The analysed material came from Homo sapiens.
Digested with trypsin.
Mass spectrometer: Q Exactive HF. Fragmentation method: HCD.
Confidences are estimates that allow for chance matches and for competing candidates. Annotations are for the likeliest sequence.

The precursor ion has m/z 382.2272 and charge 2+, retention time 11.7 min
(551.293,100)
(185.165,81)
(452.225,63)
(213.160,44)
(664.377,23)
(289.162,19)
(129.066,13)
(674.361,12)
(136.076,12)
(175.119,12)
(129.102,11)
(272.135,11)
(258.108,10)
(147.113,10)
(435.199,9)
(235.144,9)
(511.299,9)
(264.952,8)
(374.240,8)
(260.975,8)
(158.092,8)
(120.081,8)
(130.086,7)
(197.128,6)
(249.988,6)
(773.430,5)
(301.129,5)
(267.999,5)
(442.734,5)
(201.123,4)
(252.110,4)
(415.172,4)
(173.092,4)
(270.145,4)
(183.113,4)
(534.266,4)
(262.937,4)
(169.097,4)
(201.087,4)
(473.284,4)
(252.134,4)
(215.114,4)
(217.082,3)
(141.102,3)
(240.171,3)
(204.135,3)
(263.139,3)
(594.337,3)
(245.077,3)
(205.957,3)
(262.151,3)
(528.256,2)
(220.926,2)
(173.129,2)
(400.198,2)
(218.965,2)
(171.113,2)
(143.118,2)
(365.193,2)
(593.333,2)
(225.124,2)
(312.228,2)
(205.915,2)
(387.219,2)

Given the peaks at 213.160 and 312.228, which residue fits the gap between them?
The two peaks differ by 99.068; this matches valine (V), residue mass 99.068.

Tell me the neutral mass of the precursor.
The neutral mass is 762.440 Da, from (m/z − 1.00728) × 2.

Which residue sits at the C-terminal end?
Arginine [R].

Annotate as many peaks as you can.
175.119 → y1
289.162 → y3
452.225 → y4
551.293 → y5
664.377 → y6
213.160 → b2
312.228 → b3
158.092 → y1-NH3
215.114 → y2-NH3
272.135 → y3-NH3
435.199 → y4-NH3
534.266 → y5-NH3
185.165 → a2
235.144 → int. VY-CO
263.139 → int. VY
136.076 → immonium Y

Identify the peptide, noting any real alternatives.
1. VLVYGGR [secure, 99%]

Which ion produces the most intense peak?
The peak at m/z 551.293 is y5: the last 5 residues (VYGGR), charge 1+.

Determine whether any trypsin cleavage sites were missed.
Count: 0.

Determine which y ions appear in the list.
y1, y3, y4, y5 and y6.

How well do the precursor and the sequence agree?
Error +1.3 ppm vs. calculated m/z 382.2267.